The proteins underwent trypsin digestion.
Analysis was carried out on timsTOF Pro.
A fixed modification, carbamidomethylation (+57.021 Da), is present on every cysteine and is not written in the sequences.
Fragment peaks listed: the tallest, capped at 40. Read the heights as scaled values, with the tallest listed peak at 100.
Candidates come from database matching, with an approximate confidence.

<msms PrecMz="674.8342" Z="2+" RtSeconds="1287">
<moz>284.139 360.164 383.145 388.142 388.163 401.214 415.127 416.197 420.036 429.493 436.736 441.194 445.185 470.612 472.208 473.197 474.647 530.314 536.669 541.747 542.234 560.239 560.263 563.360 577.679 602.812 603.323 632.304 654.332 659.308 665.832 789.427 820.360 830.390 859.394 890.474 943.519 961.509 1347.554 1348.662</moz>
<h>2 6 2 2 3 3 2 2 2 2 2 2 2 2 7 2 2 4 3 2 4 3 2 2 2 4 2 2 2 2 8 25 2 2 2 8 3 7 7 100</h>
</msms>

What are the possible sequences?
SGGWATPYKPER (firm, 99%)

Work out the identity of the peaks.
1348.662: precursor
789.427: y6
665.832: precursor-H2O++
890.474: y7
961.509: y8
360.164: a4
542.234: b6-H2O
602.812: y10++
560.239: b6
388.163: b4
401.214: y3
441.194: b5-H2O
436.736: y7-H2O++
820.360: b8

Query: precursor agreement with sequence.
Calculation gives m/z 674.8359, hence an error of -2.4 ppm.